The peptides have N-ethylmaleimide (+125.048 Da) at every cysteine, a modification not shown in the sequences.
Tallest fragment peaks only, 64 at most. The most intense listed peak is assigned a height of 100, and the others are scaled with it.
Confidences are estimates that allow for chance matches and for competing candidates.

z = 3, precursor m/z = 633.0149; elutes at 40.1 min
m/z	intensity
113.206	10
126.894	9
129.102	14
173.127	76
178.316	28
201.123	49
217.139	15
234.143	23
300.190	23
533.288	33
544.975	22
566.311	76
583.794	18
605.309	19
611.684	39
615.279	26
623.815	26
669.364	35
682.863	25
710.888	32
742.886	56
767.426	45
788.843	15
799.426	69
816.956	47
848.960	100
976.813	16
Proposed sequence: SIVLM(+15.99)SHLGRPNGSVVSK
Estimated probability: 90%
Mods: oxidation on M5
Calculated monoisotopic mass: 1896.0251 Da
Precursor mass error: -1.2 ppm
Share of listed intensity explained: 76%
Backbone bonds with an ion: 5 of 17
Protein: Phosphoglycerate kinase (FGENESH: predicted gene_8.31, A0A061BI85)
Precursor neutral mass: 1896.023 Da
Residues the ladder does not order: S1-I2, S6-V16, S17-K18
Fragment annotation:
113.206	10	?
126.894	9	?
129.102	14	y1-H2O+
173.127	76	a2+
178.316	28	?
201.123	49	b2+
217.139	15	?
234.143	23	y2+
300.190	23	b3+
533.288	33	y15+++
544.975	22	?
566.311	76	y16+++
583.794	18	?
605.309	19	?
611.684	39	precursor-CH4SO+++
615.279	26	?
623.815	26	?
669.364	35	y13++
682.863	25	?
710.888	32	y14-CH4SO++
742.886	56	y14++
767.426	45	y15-CH4SO++
788.843	15	?
799.426	69	y15++
816.956	47	y16-CH4SO++
848.960	100	y16++
976.813	16	?

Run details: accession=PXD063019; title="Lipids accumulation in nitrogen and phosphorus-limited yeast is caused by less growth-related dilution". Species in the dataset: Yarrowia lipolytica and Rhodotorula toruloides. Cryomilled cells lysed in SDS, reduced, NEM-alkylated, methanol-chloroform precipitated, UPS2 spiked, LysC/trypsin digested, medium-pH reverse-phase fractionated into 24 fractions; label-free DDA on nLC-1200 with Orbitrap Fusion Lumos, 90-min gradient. Recorded for this sample: strain: IFO0880; material: cells; method: label-free data-dependent acquisition, Orbitrap Fusion Lumos. The proteins underwent trypsin digestion. Note that fragmentation was by HCD.